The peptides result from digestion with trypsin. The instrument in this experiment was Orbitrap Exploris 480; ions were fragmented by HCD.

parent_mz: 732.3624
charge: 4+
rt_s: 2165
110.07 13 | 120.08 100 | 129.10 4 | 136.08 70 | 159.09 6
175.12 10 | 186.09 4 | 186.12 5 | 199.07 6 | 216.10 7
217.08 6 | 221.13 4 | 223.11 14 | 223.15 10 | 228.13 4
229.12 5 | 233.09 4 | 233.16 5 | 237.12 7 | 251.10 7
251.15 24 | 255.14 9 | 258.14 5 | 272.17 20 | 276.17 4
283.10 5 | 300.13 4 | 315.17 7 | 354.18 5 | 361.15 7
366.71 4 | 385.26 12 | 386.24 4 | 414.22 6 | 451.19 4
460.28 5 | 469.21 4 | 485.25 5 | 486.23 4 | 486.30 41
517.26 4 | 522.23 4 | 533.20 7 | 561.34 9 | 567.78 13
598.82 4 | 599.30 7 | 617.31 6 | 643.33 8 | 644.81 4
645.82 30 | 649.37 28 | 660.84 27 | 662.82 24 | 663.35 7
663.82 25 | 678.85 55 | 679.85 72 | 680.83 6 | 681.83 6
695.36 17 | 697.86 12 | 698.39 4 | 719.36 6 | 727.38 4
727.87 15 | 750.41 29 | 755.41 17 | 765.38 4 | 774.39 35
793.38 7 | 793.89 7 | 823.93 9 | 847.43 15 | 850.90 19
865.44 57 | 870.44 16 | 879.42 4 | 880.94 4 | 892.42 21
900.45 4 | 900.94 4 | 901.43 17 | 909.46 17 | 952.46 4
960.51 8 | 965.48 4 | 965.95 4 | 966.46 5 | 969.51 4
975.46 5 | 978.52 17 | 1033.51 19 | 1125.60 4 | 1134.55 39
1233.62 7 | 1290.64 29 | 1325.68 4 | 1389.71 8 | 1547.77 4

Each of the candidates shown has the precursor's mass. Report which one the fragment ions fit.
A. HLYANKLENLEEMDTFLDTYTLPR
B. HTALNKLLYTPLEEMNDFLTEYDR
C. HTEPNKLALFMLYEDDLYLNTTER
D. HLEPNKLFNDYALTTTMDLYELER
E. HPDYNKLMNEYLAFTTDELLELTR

(A)
Matching b and y ions: 20 for A, 1 for B, 2 for C, 2 for D and 3 for E.

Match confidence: 99%
Annotated peaks: 120.08: F immonium; 136.08: Y immonium; 865.44: y7; 486.30: y4; 750.41: y6; 649.37: y5; 251.15: b2; 662.82: y11-17^2; 892.42: b15-18^2; 272.17: y2; 850.90: b14^2; 978.52: y8; 901.43: b15^2; 727.87: b12^2; 847.43: y7-18; 110.07: H immonium; 385.26: y3; 223.15: a2; 175.12: y1; 255.14: y2-17; 960.51: y8-18; 663.35: b11^2; 793.89: b13^2 iso1; 599.30: b5; 793.38: b13^2; 199.07: int. DT-18; 217.08: int. DT; 966.46: b16-18^2 iso1; 485.25: b4; 229.12: int. LD; 969.51: b8; 186.09: int. AN; 1325.68: b11; 228.13: int. NL; 965.95: b16-18^2; 1125.60: y9; 366.71: y6-18^2; 598.82: b10^2